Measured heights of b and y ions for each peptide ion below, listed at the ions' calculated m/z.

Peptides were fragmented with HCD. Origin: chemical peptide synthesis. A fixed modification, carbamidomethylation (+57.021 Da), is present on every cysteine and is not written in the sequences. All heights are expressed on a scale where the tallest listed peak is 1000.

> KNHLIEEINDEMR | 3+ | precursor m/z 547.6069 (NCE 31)
175.119 Th, 110 = y1
303.690 Th, 30 = b5++
306.159 Th, 160 = y2
368.211 Th, 70 = b6++
380.204 Th, 70 = b3
389.182 Th, 50 = y6++
432.732 Th, 100 = b7++
435.202 Th, 180 = y3
493.288 Th, 110 = b4
550.229 Th, 330 = y4
606.372 Th, 110 = b5
664.272 Th, 1000 = y5
735.415 Th, 170 = b6
777.356 Th, 180 = y6
864.457 Th, 600 = b7
906.399 Th, 90 = y7
977.541 Th, 90 = b8
1035.441 Th, 40 = y8

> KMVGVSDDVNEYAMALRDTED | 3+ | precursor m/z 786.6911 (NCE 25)
134.045 Th, 220 = y1
263.087 Th, 100 = y2
359.211 Th, 90 = b3
475.716 Th, 140 = y8++
479.162 Th, 70 = y4
515.301 Th, 290 = b5
523.253 Th, 120 = b10++
587.774 Th, 560 = b11++
592.766 Th, 80 = y10++
635.263 Th, 520 = y5
669.306 Th, 280 = b12++
704.824 Th, 730 = b13++
717.360 Th, 60 = b7
748.347 Th, 670 = y6
770.345 Th, 170 = b14++
805.863 Th, 140 = b15++
819.384 Th, 910 = y7
832.387 Th, 110 = b8
931.455 Th, 310 = b9
940.456 Th, 390 = b17++
950.425 Th, 1000 = y8
997.969 Th, 100 = b18++
1021.462 Th, 740 = y9
1045.498 Th, 160 = b10
1048.493 Th, 320 = b19++
1113.014 Th, 310 = b20++
1174.541 Th, 560 = b11
1184.525 Th, 270 = y10
1408.641 Th, 80 = b13

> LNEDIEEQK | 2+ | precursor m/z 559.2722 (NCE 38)
147.113 Th, 1000 = y1
228.134 Th, 844 = b2
275.171 Th, 698 = y2
357.177 Th, 198 = b3
404.214 Th, 469 = y3
472.204 Th, 146 = b4
533.257 Th, 958 = y4
646.341 Th, 750 = y5
761.368 Th, 594 = y6
890.410 Th, 635 = y7
1004.453 Th, 406 = y8

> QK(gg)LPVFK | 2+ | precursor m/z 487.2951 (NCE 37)
147.113 Th, 630 = y1
294.181 Th, 1000 = y2
371.204 Th, 50 = b2
393.250 Th, 110 = y3
484.288 Th, 120 = b3
490.302 Th, 950 = y4
603.386 Th, 290 = y5
680.409 Th, 30 = b5
827.477 Th, 20 = b6
845.524 Th, 20 = y6

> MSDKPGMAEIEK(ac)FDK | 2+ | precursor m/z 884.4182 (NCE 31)
147.113 Th, 160 = y1
219.080 Th, 30 = b2
262.140 Th, 190 = y2
334.107 Th, 160 = b3
409.208 Th, 200 = y3
462.202 Th, 70 = b4
579.314 Th, 210 = y4
653.821 Th, 120 = y11++
708.356 Th, 220 = y5
717.869 Th, 50 = y12++
775.382 Th, 40 = y13++
821.440 Th, 120 = y6
950.483 Th, 70 = y7
1021.520 Th, 150 = y8
1209.582 Th, 200 = y10
1306.635 Th, 1000 = y11

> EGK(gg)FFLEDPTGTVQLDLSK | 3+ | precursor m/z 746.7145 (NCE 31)
147.113 Th, 100 = y1
187.071 Th, 10 = b2
234.145 Th, 210 = y2
347.229 Th, 180 = y3
352.203 Th, 10 = y6++
401.737 Th, 60 = y7++
429.209 Th, 260 = b3
452.261 Th, 30 = y8++
462.256 Th, 190 = y4
480.772 Th, 10 = y9++
540.753 Th, 20 = b8++
575.340 Th, 270 = y5
579.822 Th, 1000 = y11++
589.280 Th, 10 = b9++
637.335 Th, 130 = y12++
639.804 Th, 10 = b10++
703.398 Th, 520 = y6
718.838 Th, 30 = b12++
723.346 Th, 200 = b5
802.467 Th, 360 = y7
832.402 Th, 20 = b14++
836.430 Th, 160 = b6
903.515 Th, 220 = y8
960.536 Th, 620 = y9
965.473 Th, 110 = b7
1061.584 Th, 310 = y10
1080.500 Th, 230 = b8
1158.636 Th, 340 = y11
1273.663 Th, 80 = y12
1402.706 Th, 20 = y13

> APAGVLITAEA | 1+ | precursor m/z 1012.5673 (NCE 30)
169.097 Th, 90 = b2
219.098 Th, 30 = y2
240.134 Th, 60 = b3
297.156 Th, 210 = b4
391.182 Th, 40 = y4
396.224 Th, 650 = b5
509.308 Th, 1000 = b6
622.392 Th, 380 = b7
723.440 Th, 180 = b8
794.477 Th, 80 = b9
923.520 Th, 80 = b10

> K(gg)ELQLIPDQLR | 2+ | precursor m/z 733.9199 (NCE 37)
175.119 Th, 260 = y1
372.188 Th, 170 = b2
416.262 Th, 320 = y3
485.272 Th, 170 = b3
628.341 Th, 1000 = y5
726.414 Th, 70 = b5
741.425 Th, 340 = y6
854.509 Th, 450 = y7
982.568 Th, 260 = y8
1095.652 Th, 500 = y9
1224.695 Th, 110 = y10

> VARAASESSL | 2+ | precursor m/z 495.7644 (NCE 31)
132.102 Th, 660 = y1
171.113 Th, 30 = b2
219.134 Th, 750 = y2
306.166 Th, 70 = y3
327.214 Th, 60 = b3
343.185 Th, 40 = b7++
386.701 Th, 50 = b8++
398.251 Th, 40 = b4
430.217 Th, 60 = b9++
469.288 Th, 160 = b5
556.320 Th, 310 = b6
685.363 Th, 1000 = b7
772.395 Th, 780 = b8
820.416 Th, 80 = y8
859.427 Th, 730 = b9
891.453 Th, 60 = y9

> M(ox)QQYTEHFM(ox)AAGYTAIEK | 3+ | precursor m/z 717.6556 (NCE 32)
147.113 Th, 620 = y1
276.101 Th, 1000 = b2
276.155 Th, 820 = y2
389.239 Th, 390 = y3
404.160 Th, 570 = b3
460.277 Th, 240 = y4
467.690 Th, 130 = b7++
541.224 Th, 140 = b8++
561.324 Th, 370 = y5
567.223 Th, 70 = b4
609.297 Th, 60 = y11++
614.742 Th, 60 = b9++
668.271 Th, 70 = b5
677.827 Th, 450 = y12++
685.779 Th, 90 = b11++
714.290 Th, 70 = b12++
724.388 Th, 150 = y6
742.348 Th, 180 = y13++
781.409 Th, 840 = y7
792.872 Th, 490 = y14++
797.313 Th, 60 = b6
846.345 Th, 60 = b14++
852.446 Th, 480 = y8
874.403 Th, 940 = y15++
923.483 Th, 610 = y9
934.372 Th, 60 = b7
938.433 Th, 390 = y16++
1070.519 Th, 300 = y10
1217.587 Th, 180 = y11